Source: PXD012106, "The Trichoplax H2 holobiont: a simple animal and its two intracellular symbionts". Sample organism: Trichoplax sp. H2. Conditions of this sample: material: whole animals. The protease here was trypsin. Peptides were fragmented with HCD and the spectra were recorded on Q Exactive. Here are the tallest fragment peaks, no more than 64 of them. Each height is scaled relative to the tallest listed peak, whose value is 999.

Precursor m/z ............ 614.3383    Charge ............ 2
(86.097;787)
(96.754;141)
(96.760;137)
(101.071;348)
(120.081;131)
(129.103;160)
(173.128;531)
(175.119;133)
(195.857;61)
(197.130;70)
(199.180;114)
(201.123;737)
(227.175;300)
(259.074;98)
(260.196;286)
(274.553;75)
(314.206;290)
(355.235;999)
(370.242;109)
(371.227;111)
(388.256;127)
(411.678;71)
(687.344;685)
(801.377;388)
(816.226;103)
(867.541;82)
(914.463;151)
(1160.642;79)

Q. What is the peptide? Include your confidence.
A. SIILNPSEAQR
Probability correct: 99%
Competing matches: nothing close

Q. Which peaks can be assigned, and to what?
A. 175.12 [y1], 687.34 [y6], 801.38 [y7], 914.46 [y8], 201.12 [b2], 314.21 [b3], 173.13 [a2], 199.18 [internal II-CO], 227.18 [internal II], 86.10 [immonium L/I], 101.07 [immonium Q]

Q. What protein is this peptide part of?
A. Peptidase M24 domain-containing protein (TRIADDRAFT_64279, B3S8A7, Trichoplax adhaerens), residues 204 to 214.

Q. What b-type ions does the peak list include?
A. b2 and b3.